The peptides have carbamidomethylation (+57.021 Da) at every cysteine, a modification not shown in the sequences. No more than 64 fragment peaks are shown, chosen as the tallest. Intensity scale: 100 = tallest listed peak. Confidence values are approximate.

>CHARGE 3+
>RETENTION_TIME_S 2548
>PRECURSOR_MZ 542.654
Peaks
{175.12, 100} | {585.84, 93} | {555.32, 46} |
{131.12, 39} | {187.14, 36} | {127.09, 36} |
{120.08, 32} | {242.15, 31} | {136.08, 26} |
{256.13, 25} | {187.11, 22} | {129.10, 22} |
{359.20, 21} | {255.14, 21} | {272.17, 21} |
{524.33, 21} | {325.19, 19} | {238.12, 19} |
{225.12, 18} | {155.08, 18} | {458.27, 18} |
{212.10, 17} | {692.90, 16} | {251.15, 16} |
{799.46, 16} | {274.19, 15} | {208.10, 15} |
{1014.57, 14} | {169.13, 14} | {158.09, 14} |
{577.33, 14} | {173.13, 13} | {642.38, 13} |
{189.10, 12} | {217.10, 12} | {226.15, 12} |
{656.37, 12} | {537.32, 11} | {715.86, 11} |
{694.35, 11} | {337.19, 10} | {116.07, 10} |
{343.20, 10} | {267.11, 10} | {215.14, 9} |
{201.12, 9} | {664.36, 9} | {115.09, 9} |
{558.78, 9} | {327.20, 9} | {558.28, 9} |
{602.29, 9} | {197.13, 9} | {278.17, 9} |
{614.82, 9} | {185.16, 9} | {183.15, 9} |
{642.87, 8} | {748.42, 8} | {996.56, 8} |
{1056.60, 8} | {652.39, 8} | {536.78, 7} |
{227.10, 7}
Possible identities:
1) LQTLPGTVFQPLRR (90%)
Modifications: none; Elemental formula: C74H124N22O19; Theoretical neutral mass: 1624.9413 Da; Explained intensity: 43%; Bonds covered: 6 of 13; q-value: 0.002; Protein: Carboxypeptidase N subunit 2 (CPN2, A0ABM5DDR9); Protein's organism: Vicugna pacos; Stretches of unproven order: L1-Q2, G6-T7, V8-R13
Identified fragments: 120.08 -> immonium F | 158.09 -> y1-NH3 | 175.12 -> y1 | 225.12 -> b2-NH3 | 238.12 -> internal-PGT-H2O | 242.15 -> b2 | 256.13 -> internal-PGT | 325.19 -> b3-H2O | 343.20 -> b3 | 458.27 -> y7^2+ | 524.33 -> y4-NH3 | 537.32 -> y9^2+ | 577.33 -> y10-NH3^2+ | 585.84 -> y10^2+ | 642.38 -> y11^2+ | 652.39 -> y5-NH3 | 692.90 -> y12^2+ | 748.42 -> y13-NH3^2+ | 799.46 -> y6-NH3 | 1056.60 -> y9-NH3

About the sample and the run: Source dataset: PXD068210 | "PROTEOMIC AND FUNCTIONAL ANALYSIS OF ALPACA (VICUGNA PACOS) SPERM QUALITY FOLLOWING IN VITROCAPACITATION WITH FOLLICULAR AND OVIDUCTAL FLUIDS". The biological source of the sample is Vicugna pacos. Sample conditions: material: follicular fluid; time: preovulatory (7-9 mm follicles). Peptides were produced with trypsin as the protease. Instrument = Q Exactive; fragmentation = HCD.